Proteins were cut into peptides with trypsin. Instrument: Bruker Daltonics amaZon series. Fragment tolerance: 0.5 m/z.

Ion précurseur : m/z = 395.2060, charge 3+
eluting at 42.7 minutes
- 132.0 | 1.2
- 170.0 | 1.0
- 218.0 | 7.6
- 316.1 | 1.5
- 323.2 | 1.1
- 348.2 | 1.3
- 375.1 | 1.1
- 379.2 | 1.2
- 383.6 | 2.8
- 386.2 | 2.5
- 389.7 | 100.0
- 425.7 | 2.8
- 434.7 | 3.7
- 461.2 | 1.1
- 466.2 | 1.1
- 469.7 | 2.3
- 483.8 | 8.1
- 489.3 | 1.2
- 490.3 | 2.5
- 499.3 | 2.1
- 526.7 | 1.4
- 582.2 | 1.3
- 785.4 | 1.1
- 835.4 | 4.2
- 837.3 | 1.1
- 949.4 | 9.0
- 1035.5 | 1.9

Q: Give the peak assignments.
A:
483.8	b8(2+)
218.0	y2
434.7	y8(2+)
383.6	b6(2+)
425.7	y8-18(2+)
490.3	y9-18(2+)
499.3	y9(2+)
316.1	b2
582.2	b4
489.3	y5
837.3	b7

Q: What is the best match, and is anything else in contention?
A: WEEHLAAEAK
Est. probability: 99%

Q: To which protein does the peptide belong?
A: DUF4242 (dnm_073450, A0A975BTC4), residues 89 to 98.

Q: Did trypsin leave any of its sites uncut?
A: No missed sites.

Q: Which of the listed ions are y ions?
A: y2, y5, y8 and y9.

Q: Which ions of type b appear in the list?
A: b2, b4, b6, b7 and b8.